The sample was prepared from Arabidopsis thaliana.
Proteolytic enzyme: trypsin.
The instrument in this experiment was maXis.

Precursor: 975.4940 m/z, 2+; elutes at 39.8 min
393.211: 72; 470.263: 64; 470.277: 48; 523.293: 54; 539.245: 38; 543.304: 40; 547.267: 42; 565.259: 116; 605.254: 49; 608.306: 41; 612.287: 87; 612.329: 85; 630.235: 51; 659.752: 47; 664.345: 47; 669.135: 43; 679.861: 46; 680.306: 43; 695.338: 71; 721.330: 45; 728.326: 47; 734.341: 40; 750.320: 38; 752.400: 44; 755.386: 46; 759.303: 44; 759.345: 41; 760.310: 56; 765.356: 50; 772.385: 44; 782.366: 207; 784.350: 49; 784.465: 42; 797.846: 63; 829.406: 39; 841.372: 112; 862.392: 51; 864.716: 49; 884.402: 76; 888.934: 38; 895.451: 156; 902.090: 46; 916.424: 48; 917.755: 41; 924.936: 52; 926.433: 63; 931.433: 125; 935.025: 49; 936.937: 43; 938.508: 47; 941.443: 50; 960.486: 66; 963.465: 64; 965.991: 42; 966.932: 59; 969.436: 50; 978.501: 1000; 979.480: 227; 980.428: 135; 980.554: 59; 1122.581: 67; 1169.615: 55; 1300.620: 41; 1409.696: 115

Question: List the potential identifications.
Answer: LLNEAASENLISSSQM[Oxidation]VK
Posterior probability: 0.99
Other contenders: n/a

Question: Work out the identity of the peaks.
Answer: 393.211 [y3], 470.263 [b4], 523.293 [b5-18], 608.306 [y5], 612.329 [b6], 695.338 [y6], 765.356 [y7-17], 782.366 [y7], 895.451 [y8], 1122.581 [y10], 1409.696 [y13]

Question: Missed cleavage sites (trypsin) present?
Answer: Count: 0.

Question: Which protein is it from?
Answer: MA3 DOMAIN-CONTAINING TRANSLATION REGULATORY FACTOR 3 (MRF3, Q8W4Q4), residues 338 to 355 (other genes whose proteins hold it: 1).

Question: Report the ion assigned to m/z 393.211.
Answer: What appears at m/z 393.211 is y3, namely the last 3 residues (MVK), charge 1+.

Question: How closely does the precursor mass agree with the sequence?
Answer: The computed m/z is 975.4961; the error is therefore -2.1 ppm.